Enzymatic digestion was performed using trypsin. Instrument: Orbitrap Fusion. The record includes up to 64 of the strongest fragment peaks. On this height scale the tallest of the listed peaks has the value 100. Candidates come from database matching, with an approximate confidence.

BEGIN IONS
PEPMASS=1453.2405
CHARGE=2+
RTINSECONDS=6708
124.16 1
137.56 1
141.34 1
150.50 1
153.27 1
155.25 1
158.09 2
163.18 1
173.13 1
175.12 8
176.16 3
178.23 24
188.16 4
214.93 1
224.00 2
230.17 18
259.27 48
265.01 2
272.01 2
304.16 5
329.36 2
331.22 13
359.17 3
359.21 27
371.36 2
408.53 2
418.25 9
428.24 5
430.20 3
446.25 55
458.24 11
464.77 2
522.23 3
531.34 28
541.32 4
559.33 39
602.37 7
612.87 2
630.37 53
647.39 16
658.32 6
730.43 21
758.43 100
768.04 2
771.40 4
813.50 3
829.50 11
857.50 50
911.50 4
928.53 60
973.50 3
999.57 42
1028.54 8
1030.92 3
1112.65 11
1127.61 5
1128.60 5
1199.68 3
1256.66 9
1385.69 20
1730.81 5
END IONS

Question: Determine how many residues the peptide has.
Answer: Number of residues: 26.

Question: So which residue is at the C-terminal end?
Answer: It is arginine (R).

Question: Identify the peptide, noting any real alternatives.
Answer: [TMT6plex]-ESIAQVAAISAADEEVGSLIAEAM[Oxidation]ER 99%

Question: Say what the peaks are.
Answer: y1-NH3 = 158.09, y1 = 175.12, whole tag = 230.17, y2 = 304.16, a1 = 331.22, b1 = 359.21, a2 = 418.25, b2-H2O = 428.24, b2 = 446.25, y4-CH4SO = 458.24, y4 = 522.23, a3 = 531.34, b3-H2O = 541.32, b3 = 559.33, a4 = 602.37, b4 = 630.37, y6-CH4SO = 658.32, a5 = 730.43, b5 = 758.43, y7-CH4SO = 771.40, a6 = 829.50, b6 = 857.50, b7-NH3 = 911.50, b7 = 928.53, b8 = 999.57, y10-CH4SO = 1028.54, b9 = 1112.65, y11-CH4SO = 1127.61, y11-CH4SO+i = 1128.60, b10 = 1199.68, y13-CH4SO = 1385.69

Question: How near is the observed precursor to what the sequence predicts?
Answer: The mass error is +2.6 ppm, as the calculated m/z is 1453.2367.

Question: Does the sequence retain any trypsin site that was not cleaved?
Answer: It has none.